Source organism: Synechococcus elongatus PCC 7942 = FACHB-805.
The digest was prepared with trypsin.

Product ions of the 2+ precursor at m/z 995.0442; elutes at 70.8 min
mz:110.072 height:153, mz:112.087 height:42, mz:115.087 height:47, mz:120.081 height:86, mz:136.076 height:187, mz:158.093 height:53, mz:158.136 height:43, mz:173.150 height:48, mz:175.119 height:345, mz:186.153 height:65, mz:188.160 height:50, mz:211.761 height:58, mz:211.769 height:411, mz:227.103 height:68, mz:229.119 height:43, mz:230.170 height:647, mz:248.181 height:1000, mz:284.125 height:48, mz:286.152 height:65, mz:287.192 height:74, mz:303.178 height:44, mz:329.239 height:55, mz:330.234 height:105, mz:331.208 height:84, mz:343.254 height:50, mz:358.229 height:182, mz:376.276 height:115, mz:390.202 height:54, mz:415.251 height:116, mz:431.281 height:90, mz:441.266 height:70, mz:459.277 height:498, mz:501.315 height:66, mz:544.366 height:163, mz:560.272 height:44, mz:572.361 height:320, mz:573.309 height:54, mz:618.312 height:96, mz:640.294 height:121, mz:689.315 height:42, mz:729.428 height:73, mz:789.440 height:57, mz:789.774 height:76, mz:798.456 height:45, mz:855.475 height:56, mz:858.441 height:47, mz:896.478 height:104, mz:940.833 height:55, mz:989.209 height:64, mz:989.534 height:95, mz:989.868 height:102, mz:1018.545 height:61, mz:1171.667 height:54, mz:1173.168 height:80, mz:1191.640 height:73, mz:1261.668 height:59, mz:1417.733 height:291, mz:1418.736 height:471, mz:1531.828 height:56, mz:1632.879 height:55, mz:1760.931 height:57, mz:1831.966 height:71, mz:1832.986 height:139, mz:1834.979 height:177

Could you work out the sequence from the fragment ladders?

For precursor m/z 995.0442 and charge 2+: neutral mass 1988.074 Da.

Start at 19.018 (water plus a proton) and follow the y series from the C-terminus:
y1 175.119: +156.101 = R
y2 303.178: +128.059 = Q
y4 501.315: +198.137 = tentatively V + V
y6 729.428: +228.113 = tentatively D + L/I, or E + V, or M + P, order unknown
y 1191.640: +462.212 = a gap, left open
y 1417.733: +226.093 = tentatively E + P, order unknown
Last y ion to MH+: 571.35 = tentatively R + W, after taking off the terminal +229.16, order unknown

b series read N-terminus first; origin at a proton (1.007):
b1 287.192: +286.185 = G with the terminal +229.16
b2 358.229: +71.037 = A
b3 459.277: +101.048 = T
b4 572.361: +113.084 = L/I
b6 798.456: +226.095 = tentatively E + P, order unknown
b7 855.475: +57.019 = G
b8 1018.545: +163.070 = Y

Joining the ladders at b 1018.545 and y 729.428: 242.12 = tentatively E + L/I, or N + Q, order unknown

That gives [+229.1629]-GATL(226.095 Da)GY(242.12 Da)(228.113 Da)(198.137 Da)QR; these steps do not settle the rest. Read L as L or I.

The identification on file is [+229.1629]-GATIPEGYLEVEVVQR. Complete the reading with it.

226.095 Da is PE, whose residues add up to 226.095.
242.12 Da is LE, whose residues add up to 242.127.
228.113 Da is VE, whose residues add up to 228.111.
198.137 Da is VV, whose residues add up to 198.137.
Calculated mass 1988.078 Da; observed 1988.074 Da.

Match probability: 99%
Fragment annotation: tag ion at 230.170, b3 at 459.277, y12 M+1 at 1418.736, y1 at 175.119, b4 at 572.361, y12 at 1417.733, immonium Y at 136.076, b2 at 358.229, a4 at 544.366, a2 at 330.234, a3 at 431.281, b1 at 287.192, y10 at 1191.640, y6 at 729.428, b3-H2O at 441.266, y4 at 501.315, y2-NH3 at 286.152, b8 at 1018.545, b7 at 855.475, y1-NH3 at 158.093, int(PEG) at 284.125, b6 at 798.456, y2 at 303.178, int(PEGYL) at 560.272, int(PEGYLE) at 689.315, immonium R-NH3 at 112.087